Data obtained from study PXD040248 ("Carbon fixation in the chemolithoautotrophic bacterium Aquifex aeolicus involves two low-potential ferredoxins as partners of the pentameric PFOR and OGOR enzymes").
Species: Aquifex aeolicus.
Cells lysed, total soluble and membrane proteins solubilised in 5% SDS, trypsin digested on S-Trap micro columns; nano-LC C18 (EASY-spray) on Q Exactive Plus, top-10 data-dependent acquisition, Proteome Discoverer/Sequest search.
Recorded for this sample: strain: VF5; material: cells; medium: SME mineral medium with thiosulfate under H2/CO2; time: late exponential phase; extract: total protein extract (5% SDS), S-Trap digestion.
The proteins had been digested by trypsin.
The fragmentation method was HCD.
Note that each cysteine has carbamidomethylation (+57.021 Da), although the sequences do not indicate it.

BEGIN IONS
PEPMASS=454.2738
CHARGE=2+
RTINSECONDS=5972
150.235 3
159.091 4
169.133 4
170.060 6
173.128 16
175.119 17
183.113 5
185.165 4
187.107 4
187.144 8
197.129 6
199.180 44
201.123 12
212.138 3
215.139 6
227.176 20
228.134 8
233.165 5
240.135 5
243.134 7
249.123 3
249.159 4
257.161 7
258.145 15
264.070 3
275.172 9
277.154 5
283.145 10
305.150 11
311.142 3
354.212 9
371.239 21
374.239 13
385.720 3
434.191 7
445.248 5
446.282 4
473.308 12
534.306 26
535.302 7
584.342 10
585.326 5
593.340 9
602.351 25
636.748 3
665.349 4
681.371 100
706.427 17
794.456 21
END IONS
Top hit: ILFYPVR
Confidence: firm, 99%
Alternatives: none
Modified residues: none
Explained intensity: 54%
Cleavages seen: 5 of 6
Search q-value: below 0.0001
Protein match: CRISPR type III-associated protein domain-containing protein (aq_381, O66702)
Species: Aquifex aeolicus
Peak annotations:
- y1, 175.119
- y3, 371.239
- y4, 534.306
- y5, 681.371
- y6, 794.456
- b2, 227.176
- b3, 374.239
- y2-NH3, 257.161
- y3-NH3, 354.212
- a2, 199.180
- int. PV-CO, 169.133
- int. PV, 197.129
- int. FY-CO, 283.145
- int. FY, 311.142